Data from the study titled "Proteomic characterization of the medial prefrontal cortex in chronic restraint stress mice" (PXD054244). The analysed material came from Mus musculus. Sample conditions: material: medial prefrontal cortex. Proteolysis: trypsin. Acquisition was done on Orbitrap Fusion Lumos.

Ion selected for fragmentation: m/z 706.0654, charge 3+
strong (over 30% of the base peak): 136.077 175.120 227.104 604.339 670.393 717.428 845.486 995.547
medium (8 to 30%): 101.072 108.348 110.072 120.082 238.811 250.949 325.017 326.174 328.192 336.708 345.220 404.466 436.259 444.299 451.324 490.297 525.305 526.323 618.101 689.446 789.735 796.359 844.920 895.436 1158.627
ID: [+304.2071]-GQNIQLYPEVPEVLGR
Reliability: 0.99
Also possible: none
Mods: a TMTpro tag on the N-terminus; Molecular formula: C89[13C]7H155N23[15N]2O28; Precursor mass error: +4.5 ppm; Cleavages seen: 10 of 15; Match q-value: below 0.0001; Protein: Magnesium-dependent phosphatase 1 (Mdp1, Q9D967); Residues: 42-57; Precursor neutral mass: 2115.174 Da; Order not shown by the fragments: G1-Q2, P8-V10, P11-E12, L14-G15
Annotation:
175.120	y1
345.220	y3
444.299	y4
670.393	y6
995.547	y9
1158.627	y10
490.297	b2
604.339	b3
717.428	b4
845.486	b5
227.104	int PE
326.174	int PEV
101.072	immonium Q
136.077	immonium Y